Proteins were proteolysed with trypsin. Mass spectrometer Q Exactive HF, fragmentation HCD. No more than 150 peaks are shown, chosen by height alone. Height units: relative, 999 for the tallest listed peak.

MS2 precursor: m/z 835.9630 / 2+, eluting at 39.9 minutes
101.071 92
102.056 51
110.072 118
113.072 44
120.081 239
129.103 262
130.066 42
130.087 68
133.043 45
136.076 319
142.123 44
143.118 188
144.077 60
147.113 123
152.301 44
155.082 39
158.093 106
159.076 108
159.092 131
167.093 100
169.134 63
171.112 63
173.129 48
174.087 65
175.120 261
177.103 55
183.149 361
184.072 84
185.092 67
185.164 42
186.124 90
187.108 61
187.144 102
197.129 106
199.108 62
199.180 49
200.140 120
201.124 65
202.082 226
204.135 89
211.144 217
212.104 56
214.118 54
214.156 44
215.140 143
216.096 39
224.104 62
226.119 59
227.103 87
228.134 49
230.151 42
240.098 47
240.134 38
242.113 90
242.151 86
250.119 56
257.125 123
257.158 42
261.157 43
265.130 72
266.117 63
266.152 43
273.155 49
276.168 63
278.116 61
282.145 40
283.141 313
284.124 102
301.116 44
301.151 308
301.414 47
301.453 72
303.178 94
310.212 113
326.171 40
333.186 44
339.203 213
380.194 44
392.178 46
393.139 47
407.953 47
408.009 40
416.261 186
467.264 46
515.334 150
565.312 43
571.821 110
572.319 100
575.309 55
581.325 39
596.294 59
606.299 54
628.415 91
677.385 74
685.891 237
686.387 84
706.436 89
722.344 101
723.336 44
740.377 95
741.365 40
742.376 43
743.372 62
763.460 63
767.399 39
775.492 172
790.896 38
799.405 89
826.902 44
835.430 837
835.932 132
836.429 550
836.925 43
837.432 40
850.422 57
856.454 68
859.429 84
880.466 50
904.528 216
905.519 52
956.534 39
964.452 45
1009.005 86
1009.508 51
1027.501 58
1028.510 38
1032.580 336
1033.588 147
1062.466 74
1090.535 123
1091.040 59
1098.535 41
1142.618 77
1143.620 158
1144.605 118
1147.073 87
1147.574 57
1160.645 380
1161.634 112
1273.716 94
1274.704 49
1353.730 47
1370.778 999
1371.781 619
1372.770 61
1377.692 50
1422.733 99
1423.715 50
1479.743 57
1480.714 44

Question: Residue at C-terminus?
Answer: R, arginine.

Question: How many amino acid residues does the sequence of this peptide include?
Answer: Length: 14 residues.

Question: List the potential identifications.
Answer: NSVPIQQEFLVLQR [almost certain, 99%]

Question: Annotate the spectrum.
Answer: 101.071 is imm. Q, 102.056 is imm. E, 120.081 is imm. F, 158.093 is y1-NH3+, 169.134 is internal-VP-CO, 174.087 is a2+, 175.120 is y1+, 183.149 is internal-PI-CO, 184.072 is b2-H2O+, 187.108 is internal-SV, 197.129 is internal-VP, 202.082 is b2+, 211.144 is internal-PI, 214.156 is internal-IQ-CO, 242.151 is internal-IQ, 257.125 is internal-QQ, 273.155 is a3+, 283.141 is b3-H2O+, 284.124 is b3-NH3+, 301.151 is b3+, 303.178 is y2+, 310.212 is internal-VPI, 339.203 is internal-PIQ, 380.194 is b4-H2O+, 416.261 is y3+, 467.264 is internal-PIQQ, 515.334 is y4+, 571.821 is y9-H2O++, 572.319 is y9-H2O++ M+1, 628.415 is y5+, 677.385 is y11-NH3++, 685.891 is y11++, 686.387 is y11++ M+1, 743.372 is internal-PIQQEF, 767.399 is b7+, 775.492 is y6+, 904.528 is y7+, 1032.580 is y8+, 1033.588 is y8+ M+1, 1142.618 is y9-H2O+, 1143.620 is y9-NH3+, 1160.645 is y9+, 1273.716 is y10+, 1370.778 is y11+, 1371.781 is y11+ M+1

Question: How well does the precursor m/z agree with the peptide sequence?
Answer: Taking 835.9649 as the calculated m/z, the error equals -2.2 ppm.

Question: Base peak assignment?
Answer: You are looking at y11+ at m/z 1370.778, which corresponds to the last 11 residues (PIQQEFLVLQR), charge 1+.

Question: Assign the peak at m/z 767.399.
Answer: m/z 767.399 is b7+: the first 7 residues (NSVPIQQ), charge 1+.

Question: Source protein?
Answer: Interleukin-17A (IL17F, A0A9L0TCW5), residues 126 to 139.